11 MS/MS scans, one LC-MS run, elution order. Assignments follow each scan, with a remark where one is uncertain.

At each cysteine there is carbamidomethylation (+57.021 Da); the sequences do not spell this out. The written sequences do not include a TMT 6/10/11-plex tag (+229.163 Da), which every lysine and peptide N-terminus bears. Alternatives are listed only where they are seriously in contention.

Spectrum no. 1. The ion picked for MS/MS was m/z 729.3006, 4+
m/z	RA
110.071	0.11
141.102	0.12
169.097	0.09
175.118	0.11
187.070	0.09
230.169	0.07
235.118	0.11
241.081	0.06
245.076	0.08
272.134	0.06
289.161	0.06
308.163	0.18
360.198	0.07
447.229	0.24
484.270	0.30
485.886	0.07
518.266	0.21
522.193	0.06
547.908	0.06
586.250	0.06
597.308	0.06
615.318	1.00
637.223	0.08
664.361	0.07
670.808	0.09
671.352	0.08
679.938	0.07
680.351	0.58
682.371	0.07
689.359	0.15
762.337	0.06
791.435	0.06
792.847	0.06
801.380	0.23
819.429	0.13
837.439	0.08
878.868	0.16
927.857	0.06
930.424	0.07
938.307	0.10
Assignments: 110.07: H immonium; 141.10: int. PA-28; 169.10: int. PA; 175.12: y1; 187.07: int. EG; 230.17: tag ion; 235.12: int. HP; 245.08: int. DE; 272.13: y3-17; 289.16: y3; 308.16: y7^2; 360.20: y4; 447.23: y5; 484.27: b4-98; 518.27: y6; 522.19: int. PHDGD; 597.31: y7-18; 615.32: y7; 637.22: int. PHDGDD; 670.81: b12-98^2; 682.37: b6-98; 762.34: b6-18; 792.85: b14-98^2; 801.38: y9; 819.43: b7-98; 878.87: b16-98^2; 927.86: b16^2; 930.42: y10
Sequences that fit:
* GAGS(+79.97)PTHPHDGDDEGDEEGEPASAGGR with an M+1 precursor: 98%
Modifications: phosphorylation on S4
Formula: C110[13C]4H171N35[15N]O52P

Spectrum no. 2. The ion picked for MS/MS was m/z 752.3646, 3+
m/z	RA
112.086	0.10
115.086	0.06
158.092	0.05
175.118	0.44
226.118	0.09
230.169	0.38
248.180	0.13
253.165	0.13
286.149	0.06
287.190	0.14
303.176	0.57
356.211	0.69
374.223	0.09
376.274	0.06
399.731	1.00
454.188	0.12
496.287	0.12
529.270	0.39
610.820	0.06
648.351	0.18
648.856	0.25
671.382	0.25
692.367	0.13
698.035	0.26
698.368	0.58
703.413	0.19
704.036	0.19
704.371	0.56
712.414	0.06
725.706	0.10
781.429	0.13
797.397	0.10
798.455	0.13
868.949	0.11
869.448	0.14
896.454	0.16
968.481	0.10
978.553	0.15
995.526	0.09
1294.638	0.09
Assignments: 112.09: R-17 immonium; 158.09: y1-17; 175.12: y1; 226.12: int. PQ; 230.17: tag ion; 286.15: y2-17; 287.19: b1; 303.18: y2; 356.21: b2-98; 399.73: y6^2; 454.19: b2; 496.29: int. LRPE; 529.27: y4; 781.43: y6-17; 797.40: b6-98; 798.46: y6; 896.45: y7-17; 995.53: y8-17
Sequences that fit:
* GS(+79.97)PQTDM(+15.99)SLVDLRPEQR with an M+1 precursor: 85%
Modifications: phosphorylation on S2 and oxidation on M7
Formula: C87[13C]4H154N26[15N]O35PS

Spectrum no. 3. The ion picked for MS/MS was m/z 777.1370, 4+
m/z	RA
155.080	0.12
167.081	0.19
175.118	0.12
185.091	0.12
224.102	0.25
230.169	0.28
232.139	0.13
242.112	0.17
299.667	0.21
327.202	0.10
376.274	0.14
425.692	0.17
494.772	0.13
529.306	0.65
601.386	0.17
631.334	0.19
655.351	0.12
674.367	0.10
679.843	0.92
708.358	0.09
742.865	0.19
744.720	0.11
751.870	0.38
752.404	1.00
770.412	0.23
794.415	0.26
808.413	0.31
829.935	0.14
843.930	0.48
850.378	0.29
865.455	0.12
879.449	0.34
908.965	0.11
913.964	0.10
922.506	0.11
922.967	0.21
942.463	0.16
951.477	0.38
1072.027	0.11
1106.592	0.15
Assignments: 155.08: int. PG; 167.08: int. PS-18; 175.12: y1; 185.09: int. PS; 224.10: int. SGP-18; 230.17: tag ion; 232.14: y2; 242.11: int. SGP; 299.67: y6-98^2; 425.69: y8^2; 494.77: b9^2; 529.31: y5; 655.35: y7-98; 674.37: b6; 679.84: b13^2; 708.36: b14^2; 742.87: b15-18^2; 751.87: b15^2; 752.40: y8-98; 808.41: b16^2; 843.93: b17^2; 850.38: y8; 879.45: b18^2; 913.96: b19-18^2; 922.51: y10-98; 922.97: b19^2; 942.46: b20-18^2; 951.48: b20^2; 1072.03: b23^2; 1106.59: y12-98
Sequences that fit:
* AGSSAAASRPGTN(+0.98)GSLAASGPSGLPGS(+79.97)PSLGR: 90%
Modifications: deamidation on N13 and phosphorylation on S27
Formula: C122[13C]4H211N39[15N]O49P

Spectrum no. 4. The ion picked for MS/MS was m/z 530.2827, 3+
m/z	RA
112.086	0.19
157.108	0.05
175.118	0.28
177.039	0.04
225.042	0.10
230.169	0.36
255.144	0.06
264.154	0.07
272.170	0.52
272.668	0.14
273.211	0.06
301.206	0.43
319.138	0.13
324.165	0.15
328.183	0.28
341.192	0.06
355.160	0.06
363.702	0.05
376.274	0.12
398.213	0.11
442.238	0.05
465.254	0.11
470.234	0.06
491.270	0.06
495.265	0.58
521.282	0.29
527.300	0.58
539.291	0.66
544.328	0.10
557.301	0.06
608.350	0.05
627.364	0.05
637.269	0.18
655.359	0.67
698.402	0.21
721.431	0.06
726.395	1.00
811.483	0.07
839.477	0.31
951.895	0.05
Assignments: 112.09: R-17 immonium; 157.11: y1-18; 175.12: y1; 230.17: tag ion; 255.14: y2-17; 272.17: y2; 273.21: a1; 301.21: b1; 319.14: y5^2; 341.19: y3-98; 355.16: int. PEQ; 442.24: y4-98; 527.30: b3; 539.29: y5-98; 627.36: a4; 637.27: y5; 655.36: b4; 698.40: a5; 726.40: b5; 811.48: a6; 839.48: b6
Sequences that fit:
* APEQALIPTS(+79.97)PR: 98%
Modifications: phosphorylation on S10
Formula: C64[13C]4H115N17[15N]O23P
Termini: one end was not made by the enzyme

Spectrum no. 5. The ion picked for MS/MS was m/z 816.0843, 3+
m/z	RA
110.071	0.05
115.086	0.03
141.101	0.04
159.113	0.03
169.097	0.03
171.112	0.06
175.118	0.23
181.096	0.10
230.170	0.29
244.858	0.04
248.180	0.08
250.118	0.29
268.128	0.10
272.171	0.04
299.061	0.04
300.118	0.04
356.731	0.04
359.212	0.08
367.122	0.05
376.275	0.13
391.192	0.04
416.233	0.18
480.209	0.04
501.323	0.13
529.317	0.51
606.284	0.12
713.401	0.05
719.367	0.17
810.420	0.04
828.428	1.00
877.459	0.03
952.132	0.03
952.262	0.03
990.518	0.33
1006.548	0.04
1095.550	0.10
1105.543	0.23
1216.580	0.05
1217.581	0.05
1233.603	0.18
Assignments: 171.11: int. GL; 175.12: y1; 230.17: tag ion; 300.12: int. PSD; 359.21: b1; 391.19: y3; 416.23: b2; 501.32: a3; 529.32: b3; 606.28: y5; 713.40: b5; 719.37: y6; 810.42: b6-18; 828.43: b6; 990.52: y9; 1095.55: b9-18; 1105.54: y10; 1216.58: y11-17; 1217.58: y11-17 isotope; 1233.60: y11
Sequences that fit:
* EGLPSDPTSVQN(+0.98)GTILTNSER with an M+1 precursor: 90%
Modifications: deamidation on N12
Formula: C99[13C]4H170N27[15N]O40

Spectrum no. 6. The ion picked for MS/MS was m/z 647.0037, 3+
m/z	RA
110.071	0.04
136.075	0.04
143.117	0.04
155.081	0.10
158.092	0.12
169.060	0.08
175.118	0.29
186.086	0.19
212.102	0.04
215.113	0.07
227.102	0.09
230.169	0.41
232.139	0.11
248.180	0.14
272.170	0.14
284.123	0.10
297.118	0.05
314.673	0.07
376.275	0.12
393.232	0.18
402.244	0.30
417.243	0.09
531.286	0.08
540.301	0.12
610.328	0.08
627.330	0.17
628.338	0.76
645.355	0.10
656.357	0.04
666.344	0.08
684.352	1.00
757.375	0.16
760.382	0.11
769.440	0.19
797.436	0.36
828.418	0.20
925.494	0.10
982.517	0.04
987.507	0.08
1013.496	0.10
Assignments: 136.08: Y immonium; 158.09: y1-17; 175.12: y1; 186.09: int. QG; 215.11: y2-17; 227.10: int. EP; 230.17: tag ion; 232.14: y2; 284.12: int. PEG; 314.67: y6^2; 393.23: b1; 402.24: y4; 531.29: y5; 540.30: b2; 610.33: y6-18; 627.33: b3; 628.34: y6; 656.36: a4; 666.34: b4-18; 684.35: b4; 757.38: y7; 769.44: a5; 797.44: b5; 828.42: y8; 925.49: b6; 982.52: b7; 1013.50: y10
Sequences that fit:
* YFSGLQGQAEPEGLGR with an M+1 precursor: 99%
Modifications: only the fixed ones
Formula: C83[13C]4H133N22[15N]O27

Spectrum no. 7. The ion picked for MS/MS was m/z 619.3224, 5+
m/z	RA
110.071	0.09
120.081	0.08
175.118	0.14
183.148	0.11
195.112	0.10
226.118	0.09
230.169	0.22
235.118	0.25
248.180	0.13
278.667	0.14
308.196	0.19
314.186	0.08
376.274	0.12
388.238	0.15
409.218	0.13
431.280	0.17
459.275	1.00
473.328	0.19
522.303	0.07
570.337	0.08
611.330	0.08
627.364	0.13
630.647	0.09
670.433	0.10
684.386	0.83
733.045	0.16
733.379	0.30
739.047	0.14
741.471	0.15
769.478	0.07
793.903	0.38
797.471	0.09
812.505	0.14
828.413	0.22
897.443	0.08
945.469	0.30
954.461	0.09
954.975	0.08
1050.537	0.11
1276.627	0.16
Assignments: 110.07: H immonium; 120.08: F immonium; 175.12: y1; 195.11: int. PP; 226.12: int. GAP; 230.17: tag ion; 235.12: int. PH; 308.20: int. LPP; 388.24: b2; 409.22: y3; 431.28: a3; 459.28: b3; 522.30: y4; 627.36: b5; 684.39: b6; 769.48: a7; 793.90: y16^2; 797.47: b7; 828.41: y17-98^2; 945.47: y19-98^2; 1050.54: y21-98^2; 1276.63: y13
Sequences that fit:
* TGAPAGLPPLPHS(+79.97)PGRPGAGAGENTLFSR with an M+1 precursor: 90%
Modifications: phosphorylation on S13
Formula: C130[13C]4H213N39[15N]O42P

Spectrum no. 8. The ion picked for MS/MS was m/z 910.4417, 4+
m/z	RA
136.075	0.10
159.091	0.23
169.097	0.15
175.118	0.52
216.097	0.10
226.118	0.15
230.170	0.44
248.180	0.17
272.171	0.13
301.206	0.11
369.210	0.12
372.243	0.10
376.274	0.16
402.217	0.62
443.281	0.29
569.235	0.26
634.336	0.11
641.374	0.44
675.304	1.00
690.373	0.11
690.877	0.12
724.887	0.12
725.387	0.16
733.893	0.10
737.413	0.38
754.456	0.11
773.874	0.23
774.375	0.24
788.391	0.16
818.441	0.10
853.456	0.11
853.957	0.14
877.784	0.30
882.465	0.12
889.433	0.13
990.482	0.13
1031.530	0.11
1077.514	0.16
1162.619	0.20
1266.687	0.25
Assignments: 159.09: W immonium; 169.10: int. PA; 175.12: y1; 216.10: int. NT; 230.17: tag ion; 369.21: int. LSPA; 402.22: b2; 675.30: y6; 690.37: b12-98^2; 690.88: b12-98^2 isotope; 733.89: b13-98^2; 773.87: b13-18^2; 774.38: b13-18^2 isotope; 788.39: y7; 853.46: b16-98^2; 853.96: b16-98^2 isotope; 889.43: y8; 990.48: y9; 1077.51: y10
Sequences that fit:
* GDPAAAT(+79.97)LDRSLSPAAGGPSGWNTSTTLPSSNDR with an M+2 precursor: 65%
* GDPAAATLDRS(+79.97)LSPAAGGPSGWNTSTTLPSSNDR with an M+2 precursor: 15%
* GDPAAATLDRSLS(+79.97)PAAGGPSGWNTSTTLPSSNDR with an M+2 precursor: 10%

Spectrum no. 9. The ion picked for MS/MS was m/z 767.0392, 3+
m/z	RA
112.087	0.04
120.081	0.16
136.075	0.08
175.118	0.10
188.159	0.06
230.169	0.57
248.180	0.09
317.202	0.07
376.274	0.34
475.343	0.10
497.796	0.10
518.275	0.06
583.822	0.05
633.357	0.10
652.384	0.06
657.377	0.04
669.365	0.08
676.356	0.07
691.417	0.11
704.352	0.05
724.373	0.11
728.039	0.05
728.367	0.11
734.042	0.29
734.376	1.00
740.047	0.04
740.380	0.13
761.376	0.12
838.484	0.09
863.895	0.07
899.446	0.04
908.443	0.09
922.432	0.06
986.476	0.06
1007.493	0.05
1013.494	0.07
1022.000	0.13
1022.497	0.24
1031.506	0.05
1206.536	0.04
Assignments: 112.09: R-17 immonium; 120.08: F immonium; 230.17: tag ion; 317.20: b1; 376.27: y1; 475.34: y2; 497.80: y6^2; 518.28: b4; 583.82: y8^2; 676.36: a5; 691.42: y4; 704.35: b5; 734.04: parent-98^3; 734.38: parent-98^3 isotope; 761.38: b6; 838.48: y5; 908.44: b7; 1206.54: b11-98
Sequences that fit:
* SSGGWGFGS(+79.97)GDRFSEVK with an M+1 precursor: 99%
Modifications: phosphorylation on S9
Formula: C93[13C]8H151N24[15N]2O33P

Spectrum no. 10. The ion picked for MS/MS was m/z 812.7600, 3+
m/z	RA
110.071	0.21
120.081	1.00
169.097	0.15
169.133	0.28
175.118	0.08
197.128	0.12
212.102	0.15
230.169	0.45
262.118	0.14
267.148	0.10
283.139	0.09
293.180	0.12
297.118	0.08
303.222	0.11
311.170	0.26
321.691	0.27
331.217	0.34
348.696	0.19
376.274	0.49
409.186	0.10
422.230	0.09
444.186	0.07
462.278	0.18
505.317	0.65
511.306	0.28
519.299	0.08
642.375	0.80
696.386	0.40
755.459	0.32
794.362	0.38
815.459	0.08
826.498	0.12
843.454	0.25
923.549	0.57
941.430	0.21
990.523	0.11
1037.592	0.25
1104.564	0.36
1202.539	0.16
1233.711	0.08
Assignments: 110.07: H immonium; 120.08: F immonium; 169.10: int. PA; 169.13: int. PV-28; 197.13: int. PV; 212.10: int. NP; 230.17: tag ion; 262.12: int. FN; 283.14: int. NPA; 303.22: a1; 311.17: int. NPV; 321.69: y3^2; 331.22: b1; 376.27: y1; 409.19: int. FFN; 462.28: y6^2; 505.32: y2; 511.31: b3-98; 519.30: y7^2; 642.38: y3; 696.39: b5-98; 755.46: y4; 794.36: b5; 826.50: y5; 843.45: b6-98; 923.55: y6; 941.43: b6; 990.52: b7-98; 1037.59: y7; 1104.56: b8-98; 1202.54: b8; 1233.71: y9
Sequences that fit:
* TPT(+79.97)GQFFNPVNPALHEK with an M+1 precursor: 90%
* T(+79.97)PTGQFFNPVNPALHEK with an M+1 precursor: 5%
Modifications: phosphorylation on T3
Formula: C103[13C]8H170N25[15N]2O32P

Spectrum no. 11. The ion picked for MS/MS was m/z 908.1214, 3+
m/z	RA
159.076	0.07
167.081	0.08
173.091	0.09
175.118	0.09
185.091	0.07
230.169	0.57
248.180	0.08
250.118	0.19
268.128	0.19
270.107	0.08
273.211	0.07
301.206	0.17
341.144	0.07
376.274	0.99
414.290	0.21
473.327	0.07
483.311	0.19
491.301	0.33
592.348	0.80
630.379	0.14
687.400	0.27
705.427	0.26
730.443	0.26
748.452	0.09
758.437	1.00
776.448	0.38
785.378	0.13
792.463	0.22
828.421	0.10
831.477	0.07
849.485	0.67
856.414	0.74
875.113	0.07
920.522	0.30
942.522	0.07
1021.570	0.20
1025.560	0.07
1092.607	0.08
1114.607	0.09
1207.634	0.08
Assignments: 159.08: int. AS; 167.08: int. PS-18; 173.09: int. TA; 185.09: int. PS; 230.17: tag ion; 273.21: a1; 301.21: b1; 376.27: y1; 414.29: b2; 483.31: b3-98; 491.30: y2; 592.35: y3; 630.38: b4-98; 687.40: b5-98; 705.43: y4; 758.44: b6-98; 785.38: b5; 792.46: y5; 828.42: a6; 831.48: y6-18; 849.49: y6; 856.41: b6; 920.52: y7; 942.52: b8-98; 1021.57: y8; 1092.61: y9; 1114.61: b10-98; 1207.63: y10
Sequences that fit:
* AIS(+79.97)FGAPSTASGSADATAGSITDK with an M+1 precursor: 99%
Modifications: phosphorylation on S3
Formula: C107[13C]8H188N27[15N]2O44P

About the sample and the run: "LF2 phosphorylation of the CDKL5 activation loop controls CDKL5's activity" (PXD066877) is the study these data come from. Sample origin: Chlamydomonas reinhardtii. Digested with trypsin. The spectra were recorded with HCD fragmentation.